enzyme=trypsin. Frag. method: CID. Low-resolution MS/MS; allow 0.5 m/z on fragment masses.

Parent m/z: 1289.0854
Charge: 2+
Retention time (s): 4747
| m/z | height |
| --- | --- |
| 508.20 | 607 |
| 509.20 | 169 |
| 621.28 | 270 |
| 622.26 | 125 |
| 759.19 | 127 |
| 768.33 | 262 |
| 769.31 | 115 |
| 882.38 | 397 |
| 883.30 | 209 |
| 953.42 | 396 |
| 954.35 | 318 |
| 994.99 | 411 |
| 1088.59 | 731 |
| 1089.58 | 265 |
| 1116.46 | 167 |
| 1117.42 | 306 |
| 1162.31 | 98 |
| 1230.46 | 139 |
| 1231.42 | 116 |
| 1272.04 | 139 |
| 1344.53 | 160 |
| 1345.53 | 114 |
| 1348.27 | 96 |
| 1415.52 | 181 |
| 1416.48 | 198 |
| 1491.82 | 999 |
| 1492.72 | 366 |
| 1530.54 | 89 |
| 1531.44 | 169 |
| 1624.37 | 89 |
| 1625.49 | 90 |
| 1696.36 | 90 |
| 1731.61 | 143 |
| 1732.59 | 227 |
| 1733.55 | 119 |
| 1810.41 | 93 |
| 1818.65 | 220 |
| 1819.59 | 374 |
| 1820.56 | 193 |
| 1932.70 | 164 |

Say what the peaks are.
y4: 508.20
y5 +I: 621.28
y6 +F: 768.33
y7 +N: 882.38
y8 +A: 953.42
y9 +Y: 1116.46
y10 +N: 1230.46
y11 +N: 1344.53
y12 +A: 1415.52
y13 +D: 1530.54
y15 +SN: 1731.61
y16 +S: 1818.65
y19^2 +WDL: 1117.42
b7: 759.19
b11: 1162.31
y4 M+1: 509.20
y5 M+1: 622.26
y6 M+1: 769.31
y7 M+1: 883.30
y10 M+1: 1231.42
y11 M+1: 1345.53
y12 M+1: 1416.48

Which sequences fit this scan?
AGDTWDLSSNDANNYANFIGYIR - 99%

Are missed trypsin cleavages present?
No missed cleavages.

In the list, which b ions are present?
b7 and b11.

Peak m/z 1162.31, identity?
The peak at m/z 1162.31 is b11: the first 11 residues (AGDTWDLSSND), charge 1+.